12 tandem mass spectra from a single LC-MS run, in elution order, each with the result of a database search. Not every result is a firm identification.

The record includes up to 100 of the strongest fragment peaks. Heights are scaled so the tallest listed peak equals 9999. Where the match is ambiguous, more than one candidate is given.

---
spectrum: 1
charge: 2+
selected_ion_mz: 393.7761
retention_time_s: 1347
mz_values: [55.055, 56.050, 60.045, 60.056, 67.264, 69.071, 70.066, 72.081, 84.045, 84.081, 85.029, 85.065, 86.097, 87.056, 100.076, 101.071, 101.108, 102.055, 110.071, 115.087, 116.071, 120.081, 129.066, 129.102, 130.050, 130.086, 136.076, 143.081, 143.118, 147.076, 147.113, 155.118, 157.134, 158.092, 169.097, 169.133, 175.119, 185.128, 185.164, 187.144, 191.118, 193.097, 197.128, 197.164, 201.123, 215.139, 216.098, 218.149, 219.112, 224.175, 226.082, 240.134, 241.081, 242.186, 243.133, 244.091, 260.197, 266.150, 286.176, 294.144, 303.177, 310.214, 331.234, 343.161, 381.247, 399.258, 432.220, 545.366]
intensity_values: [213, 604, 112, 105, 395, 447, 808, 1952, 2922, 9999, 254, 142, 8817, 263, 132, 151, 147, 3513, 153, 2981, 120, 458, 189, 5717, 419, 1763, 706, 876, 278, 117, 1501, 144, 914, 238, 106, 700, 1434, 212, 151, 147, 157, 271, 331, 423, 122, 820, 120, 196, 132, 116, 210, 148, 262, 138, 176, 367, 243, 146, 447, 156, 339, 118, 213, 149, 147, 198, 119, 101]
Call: KLTIAIK (good)
Molecular formula: C37H71N9O9 | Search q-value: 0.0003
Peaks accounted for: immonium K-17 (84.08) | immonium L/I (86.10) | a1 (101.11) | y1-18 (129.10) | y1-17 (130.09) | y1 (147.11) | b2-18 (224.18) | b2 (242.19) | y2 (260.20) | internal TIA (286.18) | y3 (331.23) | internal LTIA (399.26) | y5 (545.37)

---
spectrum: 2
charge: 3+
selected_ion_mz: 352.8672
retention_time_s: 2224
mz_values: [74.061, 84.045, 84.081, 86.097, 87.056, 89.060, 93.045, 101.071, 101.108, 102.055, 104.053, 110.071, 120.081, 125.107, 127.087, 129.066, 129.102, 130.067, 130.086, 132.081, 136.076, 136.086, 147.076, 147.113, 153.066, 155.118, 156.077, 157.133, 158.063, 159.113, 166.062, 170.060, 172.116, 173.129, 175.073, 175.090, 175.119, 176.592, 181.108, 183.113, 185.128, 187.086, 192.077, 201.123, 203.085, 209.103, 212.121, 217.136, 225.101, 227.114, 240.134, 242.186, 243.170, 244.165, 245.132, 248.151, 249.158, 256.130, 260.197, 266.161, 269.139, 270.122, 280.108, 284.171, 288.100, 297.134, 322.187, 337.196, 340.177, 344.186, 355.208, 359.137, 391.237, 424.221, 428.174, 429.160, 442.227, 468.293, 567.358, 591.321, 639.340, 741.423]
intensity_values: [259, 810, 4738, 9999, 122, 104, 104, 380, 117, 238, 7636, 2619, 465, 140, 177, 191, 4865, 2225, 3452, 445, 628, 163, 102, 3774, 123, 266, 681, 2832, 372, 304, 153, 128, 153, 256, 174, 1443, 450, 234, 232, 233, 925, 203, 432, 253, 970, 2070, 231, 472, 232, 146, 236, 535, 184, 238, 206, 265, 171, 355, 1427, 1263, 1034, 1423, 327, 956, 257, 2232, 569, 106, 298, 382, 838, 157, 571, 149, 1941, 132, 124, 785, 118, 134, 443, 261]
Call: MALSSVLAHK (firm)
Molecular formula: C46H81N13O13S | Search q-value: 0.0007
Peaks accounted for: y1^2+ (74.06) | immonium K-17 (84.08) | immonium L/I (86.10) | immonium K (101.11) | immonium M (104.05) | immonium H (110.07) | y1-18 (129.10) | y1-17 (130.09) | y1 (147.11) | internal AL-28 (157.13) | internal LS-28 (173.13) | a2 (175.09) | internal AH-28 (181.11) | internal LS-18 (183.11) | internal AL (185.13) | internal LS (201.12) | b2 (203.09) | internal AH (209.10) | y2-18 (266.16) | y2 (284.17) | internal LAH (322.19) | y3-18 (337.20) | y3 (355.21) | y4 (468.29) | y5 (567.36) | y7 (741.42)

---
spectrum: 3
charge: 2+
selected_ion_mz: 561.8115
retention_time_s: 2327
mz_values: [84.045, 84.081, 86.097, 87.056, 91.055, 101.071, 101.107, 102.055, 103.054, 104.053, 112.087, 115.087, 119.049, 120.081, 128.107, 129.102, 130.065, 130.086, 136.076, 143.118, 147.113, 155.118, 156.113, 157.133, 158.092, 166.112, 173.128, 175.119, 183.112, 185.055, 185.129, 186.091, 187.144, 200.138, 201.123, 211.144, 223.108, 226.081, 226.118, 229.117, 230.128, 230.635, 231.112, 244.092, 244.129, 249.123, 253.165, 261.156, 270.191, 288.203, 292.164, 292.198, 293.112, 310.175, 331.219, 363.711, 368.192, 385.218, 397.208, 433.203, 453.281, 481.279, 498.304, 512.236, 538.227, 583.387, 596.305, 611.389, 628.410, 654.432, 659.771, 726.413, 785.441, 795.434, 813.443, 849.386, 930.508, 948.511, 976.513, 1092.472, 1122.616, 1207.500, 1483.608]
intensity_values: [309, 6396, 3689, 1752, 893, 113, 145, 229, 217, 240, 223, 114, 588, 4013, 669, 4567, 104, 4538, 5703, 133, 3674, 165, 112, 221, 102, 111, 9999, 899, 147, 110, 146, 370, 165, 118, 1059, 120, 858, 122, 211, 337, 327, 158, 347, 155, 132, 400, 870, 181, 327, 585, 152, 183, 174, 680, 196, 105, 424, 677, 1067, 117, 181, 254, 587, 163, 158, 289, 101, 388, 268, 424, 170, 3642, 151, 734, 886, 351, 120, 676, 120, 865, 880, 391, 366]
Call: IRDILDSYK (firm)
Molecular formula: C50H83N13O16 | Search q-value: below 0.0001
Peaks accounted for: immonium K-17 (84.08) | immonium L/I (86.10) | immonium K (101.11) | immonium R-17 (112.09) | y1-18 (129.10) | y1-17 (130.09) | immonium Y (136.08) | y1 (147.11) | b2-17 (253.17) | b2 (270.19) | y2-18 (292.16) | y2 (310.18) | b6^2+ (363.71) | b3-17 (368.19) | b3 (385.22) | y3 (397.21) | b4-17 (481.28) | b4 (498.30) | y4 (512.24) | b5 (611.39) | b6 (726.41) | b7-18 (795.43) | b7 (813.44) | a8 (948.51) | b8 (976.51) | precursor (1122.62)
Further peaks fit a co-eluting peptide: SLFEDNEMEEERR (3+, m/z 561.91): y1 (175.12) | b2 (201.12) | y2 (331.22) | y6 (849.39) | y8 (1092.47) | y9 (1207.50) | y11 (1483.61)

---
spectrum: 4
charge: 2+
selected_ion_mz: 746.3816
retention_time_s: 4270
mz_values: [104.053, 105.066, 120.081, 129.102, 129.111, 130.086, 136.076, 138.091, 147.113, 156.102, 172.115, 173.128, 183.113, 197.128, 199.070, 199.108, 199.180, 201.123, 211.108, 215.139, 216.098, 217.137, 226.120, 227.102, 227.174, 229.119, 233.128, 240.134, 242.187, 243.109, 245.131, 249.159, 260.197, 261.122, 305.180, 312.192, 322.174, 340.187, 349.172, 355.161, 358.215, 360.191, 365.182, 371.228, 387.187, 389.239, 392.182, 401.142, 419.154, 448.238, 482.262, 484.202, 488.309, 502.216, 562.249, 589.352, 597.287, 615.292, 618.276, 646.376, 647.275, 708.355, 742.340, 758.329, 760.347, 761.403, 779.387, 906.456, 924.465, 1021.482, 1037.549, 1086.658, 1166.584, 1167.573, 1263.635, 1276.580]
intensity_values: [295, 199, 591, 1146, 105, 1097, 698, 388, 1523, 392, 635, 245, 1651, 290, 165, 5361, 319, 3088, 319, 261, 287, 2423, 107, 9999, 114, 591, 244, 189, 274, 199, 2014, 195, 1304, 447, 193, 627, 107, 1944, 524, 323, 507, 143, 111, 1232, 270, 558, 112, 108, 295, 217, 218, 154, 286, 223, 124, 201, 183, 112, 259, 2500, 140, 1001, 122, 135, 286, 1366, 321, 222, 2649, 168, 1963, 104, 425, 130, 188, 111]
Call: EVPEIYDGTVELK (fair); else EVPEIYDGTVEIK (speculative)
Peaks accounted for under the best match: y1-18 (129.10) | y1-17 (130.09) | immonium Y (136.08) | y1 (147.11) | a2 (201.12) | b2-18 (211.11) | b2 (229.12) | y2-18 (242.19) | y2 (260.20) | internal PEI-18 (322.17) | internal PEI (340.19) | y3-18 (371.23) | internal GTVE (387.19) | y3 (389.24) | internal IYD (392.18) | y4 (488.31) | y5 (589.35) | internal PEIYD (618.28) | y6 (646.38) | y7 (761.40) | y8-18 (906.46) | y8 (924.47) | y9 (1037.55) | y10 (1166.58) | y11 (1263.64)

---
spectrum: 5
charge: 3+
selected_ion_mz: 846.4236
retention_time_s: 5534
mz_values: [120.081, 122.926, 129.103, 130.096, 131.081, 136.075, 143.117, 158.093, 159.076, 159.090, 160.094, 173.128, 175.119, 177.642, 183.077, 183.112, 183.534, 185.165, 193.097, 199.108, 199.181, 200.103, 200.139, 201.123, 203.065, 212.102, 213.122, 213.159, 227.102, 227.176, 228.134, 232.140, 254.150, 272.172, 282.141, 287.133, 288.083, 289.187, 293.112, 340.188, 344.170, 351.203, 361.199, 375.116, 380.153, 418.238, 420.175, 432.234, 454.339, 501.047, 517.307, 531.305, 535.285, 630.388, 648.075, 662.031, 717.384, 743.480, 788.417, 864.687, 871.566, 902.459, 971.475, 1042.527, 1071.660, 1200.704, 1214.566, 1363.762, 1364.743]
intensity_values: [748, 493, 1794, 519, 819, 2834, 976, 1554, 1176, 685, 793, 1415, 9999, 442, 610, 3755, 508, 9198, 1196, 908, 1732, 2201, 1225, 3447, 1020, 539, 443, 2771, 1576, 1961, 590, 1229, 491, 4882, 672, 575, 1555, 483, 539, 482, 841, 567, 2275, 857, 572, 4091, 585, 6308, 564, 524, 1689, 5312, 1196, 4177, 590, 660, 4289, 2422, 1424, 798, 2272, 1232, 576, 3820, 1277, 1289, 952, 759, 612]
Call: ISAQVGDDMQEYEAEKLLVSVGR (firm)
Molecular formula: C108H177N29O39S | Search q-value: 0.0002
Peaks accounted for: immonium Y (136.08) | y1-17 (158.09) | a2 (173.13) | y1 (175.12) | b2-18 (183.11) | b2 (201.12) | y2 (232.14) | b3-18 (254.15) | internal SAQ (287.13) | internal GDD (288.08) | y4 (418.24) | internal KLLV (454.34) | y5 (517.31) | y6 (630.39) | y7 (743.48) | y8 (871.57) | y10 (1071.66) | y11 (1200.70) | y12 (1363.76)

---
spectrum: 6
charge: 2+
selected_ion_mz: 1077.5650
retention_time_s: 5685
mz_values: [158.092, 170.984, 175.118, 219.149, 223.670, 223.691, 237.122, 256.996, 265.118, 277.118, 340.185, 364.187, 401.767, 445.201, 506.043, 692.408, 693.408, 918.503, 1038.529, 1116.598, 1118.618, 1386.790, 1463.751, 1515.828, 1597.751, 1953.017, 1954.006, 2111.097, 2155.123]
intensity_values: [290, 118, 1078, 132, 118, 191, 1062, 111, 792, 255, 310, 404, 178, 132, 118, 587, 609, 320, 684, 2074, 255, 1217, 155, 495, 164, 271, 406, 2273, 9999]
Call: TYVFEELRPTPELSFAVR (good)
Molecular formula: C100H152N24O29 | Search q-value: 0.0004
Peaks accounted for: y1-17 (158.09) | y1 (175.12) | a2 (237.12) | b2 (265.12) | internal PEL (340.19) | b3 (364.19) | y6 (692.41) | y8 (918.50) | b8 (1038.53) | y10 (1116.60)

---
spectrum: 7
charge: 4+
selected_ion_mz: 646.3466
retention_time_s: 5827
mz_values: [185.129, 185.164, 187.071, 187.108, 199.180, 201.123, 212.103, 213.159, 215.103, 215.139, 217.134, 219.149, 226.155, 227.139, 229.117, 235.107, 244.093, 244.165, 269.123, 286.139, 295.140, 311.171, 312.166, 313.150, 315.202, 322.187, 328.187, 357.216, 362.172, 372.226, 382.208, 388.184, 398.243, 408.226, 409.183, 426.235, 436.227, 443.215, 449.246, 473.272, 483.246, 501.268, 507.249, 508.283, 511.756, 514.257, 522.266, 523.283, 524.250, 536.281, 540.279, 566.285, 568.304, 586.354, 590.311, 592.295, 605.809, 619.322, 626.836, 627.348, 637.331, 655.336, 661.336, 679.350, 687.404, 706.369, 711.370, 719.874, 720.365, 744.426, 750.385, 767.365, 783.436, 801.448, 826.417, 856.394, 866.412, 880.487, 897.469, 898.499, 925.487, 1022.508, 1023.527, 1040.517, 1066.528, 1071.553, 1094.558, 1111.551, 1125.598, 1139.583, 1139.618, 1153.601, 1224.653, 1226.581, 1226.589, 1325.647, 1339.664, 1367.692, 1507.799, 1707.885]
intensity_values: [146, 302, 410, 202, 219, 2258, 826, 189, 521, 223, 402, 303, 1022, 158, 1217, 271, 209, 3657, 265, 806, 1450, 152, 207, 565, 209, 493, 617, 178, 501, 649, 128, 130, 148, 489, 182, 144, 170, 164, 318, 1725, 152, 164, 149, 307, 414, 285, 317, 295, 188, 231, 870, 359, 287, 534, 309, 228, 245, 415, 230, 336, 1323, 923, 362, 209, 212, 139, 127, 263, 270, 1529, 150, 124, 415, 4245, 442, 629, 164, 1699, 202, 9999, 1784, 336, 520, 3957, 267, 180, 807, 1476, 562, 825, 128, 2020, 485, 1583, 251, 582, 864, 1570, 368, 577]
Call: LAHNKDFVDIVDAVFPGGTITGAPK (firm)
Molecular formula: C118H184N30O35 | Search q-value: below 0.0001
Peaks accounted for: b2 (185.13) | internal IV-28 (185.16) | internal DA (187.07) | internal VD-28 (187.11) | internal DI-28 (201.12) | internal PGG (212.10) | internal IV (213.16) | internal VD (215.10) | internal TI (215.14) | y2-18 (226.16) | y2-17 (227.14) | internal DI (229.12) | y2 (244.17) | internal VDA (286.14) | internal PGGT (313.15) | y3 (315.20) | b3 (322.19) | internal VDI (328.19) | internal DFV (362.17) | y4 (372.23) | internal PGGTI (426.24) | b4 (436.23) | internal DIVD (443.22) | y5 (473.27) | b9-18^2+ (511.76) | y11^2+ (523.28) | b10-18^2+ (568.30) | y6 (586.35) | b11^2+ (626.84) | b6-18 (661.34) | b6 (679.35) | y7 (687.40) | b13^2+ (719.87) | y8 (744.43) | y9-18 (783.44) | y9 (801.45) | b7 (826.42) | y10-18 (880.49) | y10 (898.50) | b8 (925.49) | b9-18 (1022.51) | b9 (1040.52) | a10 (1125.60) | b10 (1153.60) | b12 (1367.69)

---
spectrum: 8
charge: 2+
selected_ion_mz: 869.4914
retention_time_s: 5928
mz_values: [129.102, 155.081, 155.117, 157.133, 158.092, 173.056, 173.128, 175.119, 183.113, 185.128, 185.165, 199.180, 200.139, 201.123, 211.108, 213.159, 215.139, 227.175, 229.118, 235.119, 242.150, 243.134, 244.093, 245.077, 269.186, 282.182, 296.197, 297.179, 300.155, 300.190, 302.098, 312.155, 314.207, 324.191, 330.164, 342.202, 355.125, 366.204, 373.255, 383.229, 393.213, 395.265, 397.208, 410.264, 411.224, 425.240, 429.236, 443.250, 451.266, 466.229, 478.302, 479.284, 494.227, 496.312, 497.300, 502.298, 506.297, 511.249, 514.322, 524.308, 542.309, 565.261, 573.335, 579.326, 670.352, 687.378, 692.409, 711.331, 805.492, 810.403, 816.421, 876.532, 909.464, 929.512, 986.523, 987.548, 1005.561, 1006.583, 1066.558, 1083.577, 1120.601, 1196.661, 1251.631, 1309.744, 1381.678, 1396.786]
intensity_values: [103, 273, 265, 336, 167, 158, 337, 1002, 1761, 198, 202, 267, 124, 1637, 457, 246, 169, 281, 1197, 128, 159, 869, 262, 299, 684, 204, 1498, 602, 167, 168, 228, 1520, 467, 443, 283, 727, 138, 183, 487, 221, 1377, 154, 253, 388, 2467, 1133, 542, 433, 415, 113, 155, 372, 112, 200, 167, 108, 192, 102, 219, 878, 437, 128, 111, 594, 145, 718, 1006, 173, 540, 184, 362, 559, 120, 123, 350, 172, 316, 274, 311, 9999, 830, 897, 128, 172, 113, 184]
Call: EVLSLIPGLENAEVVR (firm)
Molecular formula: C77H132N20O25 | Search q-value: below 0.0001
Peaks accounted for: internal PG (155.08) | y1-17 (158.09) | y1 (175.12) | internal VL-28 (185.17) | internal LI-28 (199.18) | a2 (201.12) | b2-18 (211.11) | internal VL (213.16) | internal LE-28 (215.14) | internal LI (227.18) | b2 (229.12) | internal LE (243.13) | internal EN (244.09) | internal VLS-18 (282.18) | internal GLE (300.16) | internal VLS (300.19) | a3 (314.21) | b3-18 (324.19) | b3 (342.20) | y3 (373.26) | internal PGLE (397.21) | b4-18 (411.22) | b4 (429.24) | y4 (502.30) | internal PGLEN (511.25) | b5-18 (524.31) | y5 (573.34) | y6-17 (670.35) | y6 (687.38) | y7 (816.42) | y8 (929.51) | y9 (986.52) | y10-17 (1066.56) | y10 (1083.58) | y11 (1196.66) | y12 (1309.74) | y13 (1396.79)
Further peaks fit a co-eluting peptide: IAGDEMDEAIIQYIR (2+, m/z 868.93): b2 (185.13) | b3 (242.15) | y3 (451.27) | y4 (579.33) | y5 (692.41) | y6 (805.49) | y7 (876.53) | y9 (1120.60) | y10 (1251.63)

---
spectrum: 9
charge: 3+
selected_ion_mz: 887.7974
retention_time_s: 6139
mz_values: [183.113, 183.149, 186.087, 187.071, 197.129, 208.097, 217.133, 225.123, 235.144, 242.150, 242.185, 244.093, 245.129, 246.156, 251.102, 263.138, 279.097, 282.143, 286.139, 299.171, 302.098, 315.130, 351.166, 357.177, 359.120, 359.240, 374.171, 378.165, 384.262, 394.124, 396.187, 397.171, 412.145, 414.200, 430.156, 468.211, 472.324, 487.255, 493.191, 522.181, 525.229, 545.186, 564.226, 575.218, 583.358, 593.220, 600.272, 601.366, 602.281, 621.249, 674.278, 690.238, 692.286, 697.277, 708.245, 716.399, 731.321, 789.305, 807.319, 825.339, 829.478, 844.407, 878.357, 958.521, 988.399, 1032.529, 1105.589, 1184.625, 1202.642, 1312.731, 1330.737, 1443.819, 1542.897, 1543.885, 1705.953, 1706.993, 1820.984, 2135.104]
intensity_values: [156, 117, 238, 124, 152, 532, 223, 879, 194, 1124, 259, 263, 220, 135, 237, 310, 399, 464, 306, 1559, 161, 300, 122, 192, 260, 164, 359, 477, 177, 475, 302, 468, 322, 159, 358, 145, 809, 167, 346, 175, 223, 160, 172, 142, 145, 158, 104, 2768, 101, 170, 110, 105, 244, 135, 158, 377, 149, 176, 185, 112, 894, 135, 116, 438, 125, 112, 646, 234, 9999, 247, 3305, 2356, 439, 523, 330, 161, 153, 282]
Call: IQGLDAGADDYVIKPFEIDELLAR (good)
Molecular formula: C120H189N29O39 | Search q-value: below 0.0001
Peaks accounted for: internal QG (186.09) | internal DA (187.07) | internal PF-28 (217.13) | b2-17 (225.12) | internal YV-28 (235.14) | b2 (242.15) | internal IK (242.19) | internal DAG (244.09) | internal PF (245.13) | y2 (246.16) | internal DY-28 (251.10) | internal YV (263.14) | internal DY (279.10) | b3-17 (282.14) | internal GLD (286.14) | b3 (299.17) | internal ADD (302.10) | internal DAGA (315.13) | internal GLDA (357.18) | internal GADD (359.12) | y3 (359.24) | internal PFE (374.17) | internal DYV (378.17) | internal DDY (394.12) | internal QGLD (414.20) | y4 (472.32) | internal PFEI (487.26) | internal DDYV (493.19) | y5-18 (583.36) | y5 (601.37) | internal PFEID (602.28) | y6 (716.40) | internal PFEIDE (731.32) | y7 (829.48) | y8 (958.52) | y18^2+ (1032.53) | y9 (1105.59) | y10-18 (1184.63) | y10 (1202.64) | y11-18 (1312.73) | y11 (1330.74) | y12 (1443.82) | y13 (1542.90) | y14 (1705.95) | y15 (1820.98) | y19 (2135.10)

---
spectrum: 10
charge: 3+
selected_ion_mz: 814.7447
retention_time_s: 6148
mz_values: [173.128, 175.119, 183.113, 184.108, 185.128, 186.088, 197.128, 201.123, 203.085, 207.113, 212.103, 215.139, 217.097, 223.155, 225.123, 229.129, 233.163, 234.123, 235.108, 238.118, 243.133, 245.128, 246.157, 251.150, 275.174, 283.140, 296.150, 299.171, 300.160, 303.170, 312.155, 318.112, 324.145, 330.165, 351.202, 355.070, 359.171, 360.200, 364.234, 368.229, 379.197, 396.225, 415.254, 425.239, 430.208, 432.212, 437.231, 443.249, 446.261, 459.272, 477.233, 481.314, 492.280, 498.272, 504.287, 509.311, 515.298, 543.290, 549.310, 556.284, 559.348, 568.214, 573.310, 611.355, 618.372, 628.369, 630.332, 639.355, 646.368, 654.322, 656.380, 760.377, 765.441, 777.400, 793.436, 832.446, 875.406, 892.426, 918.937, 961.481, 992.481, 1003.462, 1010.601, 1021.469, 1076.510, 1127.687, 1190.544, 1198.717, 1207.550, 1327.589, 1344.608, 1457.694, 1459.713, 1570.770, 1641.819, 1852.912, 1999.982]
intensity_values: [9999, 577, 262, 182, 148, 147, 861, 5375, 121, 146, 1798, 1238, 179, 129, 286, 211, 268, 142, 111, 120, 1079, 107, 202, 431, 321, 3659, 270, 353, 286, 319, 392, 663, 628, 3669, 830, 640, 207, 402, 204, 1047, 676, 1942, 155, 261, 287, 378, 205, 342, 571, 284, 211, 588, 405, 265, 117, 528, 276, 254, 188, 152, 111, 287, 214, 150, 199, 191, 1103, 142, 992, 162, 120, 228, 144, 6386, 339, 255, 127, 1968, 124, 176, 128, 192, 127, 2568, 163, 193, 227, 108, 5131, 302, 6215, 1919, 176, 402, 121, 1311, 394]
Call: SLEIFPNALLHWEDFGNVNAR (firm)
Molecular formula: C112H164N30O32 | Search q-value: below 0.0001
Peaks accounted for: a2 (173.13) | y1 (175.12) | b2-18 (183.11) | internal PN-28 (184.11) | internal AL (185.13) | internal NA (186.09) | b2 (201.12) | internal PN (212.10) | internal LE-28 (215.14) | internal LH-28 (223.16) | internal LE-18 (225.12) | y2-17 (229.13) | internal LE (243.13) | internal FP (245.13) | y2 (246.16) | internal LH (251.15) | internal PNA (283.14) | internal HW-28 (296.15) | internal NAL (299.17) | b3-18 (312.16) | internal HW (324.15) | b3 (330.17) | internal FPN (359.17) | y3 (360.20) | internal LLH (364.23) | internal PNAL (396.23) | a4 (415.25) | b4-18 (425.24) | internal FPNA (430.21) | internal LHW (437.23) | b4 (443.25) | y4 (459.27) | internal PNALL (509.31) | y5-17 (556.28) | internal HWED (568.21) | y5 (573.31) | y6 (630.33) | internal PNALLH (646.37) | y7-17 (760.38) | y7 (777.40) | y8-17 (875.41) | y8 (892.43) | b17^2+ (992.48) | y9-18 (1003.46) | y9 (1021.47) | y10 (1207.55) | y11-17 (1327.59) | y11 (1344.61) | y12 (1457.69) | y13 (1570.77) | y14 (1641.82) | y16 (1852.91) | y17 (1999.98)

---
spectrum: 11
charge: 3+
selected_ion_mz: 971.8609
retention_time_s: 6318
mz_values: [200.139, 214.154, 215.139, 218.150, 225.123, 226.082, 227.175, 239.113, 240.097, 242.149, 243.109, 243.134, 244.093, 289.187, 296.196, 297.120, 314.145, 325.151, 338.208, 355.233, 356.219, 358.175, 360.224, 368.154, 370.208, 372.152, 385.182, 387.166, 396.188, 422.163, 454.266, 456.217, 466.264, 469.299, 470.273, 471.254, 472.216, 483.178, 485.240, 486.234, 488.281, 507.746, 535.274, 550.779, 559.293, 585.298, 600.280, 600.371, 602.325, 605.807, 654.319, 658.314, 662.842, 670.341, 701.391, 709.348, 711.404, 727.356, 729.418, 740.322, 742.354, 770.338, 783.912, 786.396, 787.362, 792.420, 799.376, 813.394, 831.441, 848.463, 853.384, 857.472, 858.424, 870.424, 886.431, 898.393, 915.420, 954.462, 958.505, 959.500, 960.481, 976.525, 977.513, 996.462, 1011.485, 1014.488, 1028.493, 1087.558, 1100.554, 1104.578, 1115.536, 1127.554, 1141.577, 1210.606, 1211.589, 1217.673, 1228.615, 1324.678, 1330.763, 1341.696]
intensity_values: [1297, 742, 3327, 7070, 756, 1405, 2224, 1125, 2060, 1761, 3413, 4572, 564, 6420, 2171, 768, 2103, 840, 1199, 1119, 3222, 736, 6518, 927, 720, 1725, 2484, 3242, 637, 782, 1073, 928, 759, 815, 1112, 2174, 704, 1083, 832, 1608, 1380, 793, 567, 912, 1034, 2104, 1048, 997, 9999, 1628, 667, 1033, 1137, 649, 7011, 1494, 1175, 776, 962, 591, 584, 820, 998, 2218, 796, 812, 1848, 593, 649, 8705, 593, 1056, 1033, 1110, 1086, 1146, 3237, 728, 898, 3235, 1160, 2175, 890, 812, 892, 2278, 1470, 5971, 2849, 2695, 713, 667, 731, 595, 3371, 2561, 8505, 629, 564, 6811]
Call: ITVGTKEQNEQIIELLQQFVNQAAAK (firm)
Molecular formula: C128H213N35O42 | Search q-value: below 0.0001
Peaks accounted for: y2-18 (200.14) | internal QI-28 (214.15) | b2 (215.14) | y2 (218.15) | internal IE-18 (225.12) | internal NE-18 (226.08) | internal II (227.18) | internal QI (242.15) | internal QN (243.11) | internal IE (243.13) | internal NE (244.09) | y3 (289.19) | b3-18 (296.20) | internal NQA (314.15) | internal IIE-18 (338.21) | internal QII (355.23) | internal IIE (356.22) | y4 (360.22) | internal LQQ (370.21) | internal EQN (372.15) | internal NQAA (385.18) | b5-18 (454.27) | internal IIEL (469.30) | y5-17 (471.25) | y5 (488.28) | b10^2+ (550.78) | y6-17 (585.30) | b6 (600.37) | y6 (602.33) | b11-18^2+ (605.81) | b12-17^2+ (662.84) | y7 (701.39) | b7-18 (711.40) | b7 (729.42) | b14-17^2+ (783.91) | b14^2+ (792.42) | y8-17 (831.44) | y8 (848.46) | b8 (857.47) | y9-17 (959.50) | y9 (976.53) | y10-17 (1087.56) | b10 (1100.55) | y10 (1104.58) | b11-18 (1210.61) | b11-17 (1211.59) | y11 (1217.67) | b11 (1228.62) | b12-17 (1324.68) | y12 (1330.76) | b12 (1341.70)

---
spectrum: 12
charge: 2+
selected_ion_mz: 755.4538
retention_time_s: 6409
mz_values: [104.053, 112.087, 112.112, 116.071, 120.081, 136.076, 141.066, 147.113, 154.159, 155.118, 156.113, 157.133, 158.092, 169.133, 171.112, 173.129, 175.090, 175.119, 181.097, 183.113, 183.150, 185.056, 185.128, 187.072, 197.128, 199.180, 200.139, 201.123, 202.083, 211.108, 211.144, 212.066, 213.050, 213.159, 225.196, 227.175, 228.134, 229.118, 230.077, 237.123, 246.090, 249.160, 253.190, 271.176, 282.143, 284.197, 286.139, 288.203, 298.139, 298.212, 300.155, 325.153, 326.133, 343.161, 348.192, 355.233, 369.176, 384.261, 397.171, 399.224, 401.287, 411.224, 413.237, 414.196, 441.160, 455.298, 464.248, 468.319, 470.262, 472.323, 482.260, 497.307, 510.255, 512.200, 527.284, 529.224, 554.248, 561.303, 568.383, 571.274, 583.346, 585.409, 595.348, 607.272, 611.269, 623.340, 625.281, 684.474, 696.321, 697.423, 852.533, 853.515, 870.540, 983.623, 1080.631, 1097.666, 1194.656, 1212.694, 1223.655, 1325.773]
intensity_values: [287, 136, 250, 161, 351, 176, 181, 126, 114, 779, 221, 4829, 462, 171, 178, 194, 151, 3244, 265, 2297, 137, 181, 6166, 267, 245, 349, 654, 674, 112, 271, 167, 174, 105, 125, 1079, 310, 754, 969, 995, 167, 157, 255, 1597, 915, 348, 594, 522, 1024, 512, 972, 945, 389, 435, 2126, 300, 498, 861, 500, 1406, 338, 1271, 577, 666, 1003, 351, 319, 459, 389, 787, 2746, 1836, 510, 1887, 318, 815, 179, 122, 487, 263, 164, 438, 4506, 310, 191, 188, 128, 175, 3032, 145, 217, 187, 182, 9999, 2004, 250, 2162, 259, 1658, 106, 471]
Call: IALDNLDAVIALIR (firm)
Molecular formula: C68H120N18O20 | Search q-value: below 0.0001
Peaks accounted for: immonium R-17 (112.09) | a2 (157.13) | y1-17 (158.09) | internal AV (171.11) | y1 (175.12) | b2 (185.13) | internal DA (187.07) | internal LI-28 (199.18) | internal NL-28 (200.14) | internal LD-28 (201.12) | internal DN-28 (202.08) | internal VI (213.16) | internal LI (227.18) | internal NL (228.13) | internal LD (229.12) | internal DN (230.08) | y2-17 (271.18) | internal AVI (284.20) | internal DAV (286.14) | y2 (288.20) | b3 (298.21) | internal ALD (300.16) | internal LDN (343.16) | internal AVIA (355.23) | y3-17 (384.26) | internal LDAV (399.22) | y3 (401.29) | b4 (413.24) | internal ALDN (414.20) | y4-17 (455.30) | y4 (472.32) | b5-17 (510.26) | b5 (527.28) | y5-17 (568.38) | y5 (585.41) | b6-17 (623.34) | y6 (684.47) | y8-18 (852.53) | y8-17 (853.52) | y8 (870.54) | y9 (983.62) | y10-17 (1080.63) | y10 (1097.67) | y11 (1212.69) | y12 (1325.77)

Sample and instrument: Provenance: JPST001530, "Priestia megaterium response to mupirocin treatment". Organism of origin: Priestia megaterium NBRC 15308 = ATCC 14581. Sample conditions: strain: NBRC 15308 (ATCC 14581). Digestion was done with trypsin. Spectra from Q Exactive.